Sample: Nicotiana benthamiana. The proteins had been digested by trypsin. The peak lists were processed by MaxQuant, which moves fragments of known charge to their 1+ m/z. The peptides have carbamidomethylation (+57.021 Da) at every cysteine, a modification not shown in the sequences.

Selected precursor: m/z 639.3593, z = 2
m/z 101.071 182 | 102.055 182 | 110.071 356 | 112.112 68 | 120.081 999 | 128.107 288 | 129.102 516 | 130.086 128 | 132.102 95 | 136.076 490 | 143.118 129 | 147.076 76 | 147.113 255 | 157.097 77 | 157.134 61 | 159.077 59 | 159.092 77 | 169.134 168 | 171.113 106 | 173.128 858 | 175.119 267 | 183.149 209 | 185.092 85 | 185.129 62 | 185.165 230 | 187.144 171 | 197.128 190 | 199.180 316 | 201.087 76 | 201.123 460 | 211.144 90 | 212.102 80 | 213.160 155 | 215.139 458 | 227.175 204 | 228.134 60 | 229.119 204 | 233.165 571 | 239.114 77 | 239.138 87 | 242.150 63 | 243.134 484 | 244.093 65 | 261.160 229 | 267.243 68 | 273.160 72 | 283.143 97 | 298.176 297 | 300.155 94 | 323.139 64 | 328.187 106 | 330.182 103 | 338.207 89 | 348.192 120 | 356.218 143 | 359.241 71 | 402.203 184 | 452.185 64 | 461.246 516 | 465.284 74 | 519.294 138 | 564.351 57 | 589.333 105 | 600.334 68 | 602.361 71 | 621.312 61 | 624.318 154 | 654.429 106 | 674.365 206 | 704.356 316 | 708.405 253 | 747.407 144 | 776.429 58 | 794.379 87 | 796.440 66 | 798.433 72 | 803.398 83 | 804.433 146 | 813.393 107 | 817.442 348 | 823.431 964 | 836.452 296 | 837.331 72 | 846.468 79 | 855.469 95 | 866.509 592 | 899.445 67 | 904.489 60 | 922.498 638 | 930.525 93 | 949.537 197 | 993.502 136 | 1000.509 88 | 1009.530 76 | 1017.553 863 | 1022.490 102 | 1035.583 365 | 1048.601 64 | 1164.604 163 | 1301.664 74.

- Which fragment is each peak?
  175.119 → y1
359.241 → y3
708.405 → y6
823.431 → y7
922.498 → y8
1035.583 → y9
243.134 → b2
356.218 → b3
904.489 → y8-H2O
338.207 → b3-H2O
102.055 → a1
215.139 → a2
328.187 → internal LVD
136.076 → imm Y

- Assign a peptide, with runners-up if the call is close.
  1. ELLVDSYVALR 95%
Likely co-fragmented peptide: FLSLLDNNITK/2 at m/z 639.36, with y1 147.113, b2 261.160, b3 348.192, y5 589.333, y6 704.356, y7 817.442, y8 930.525, y9 1017.553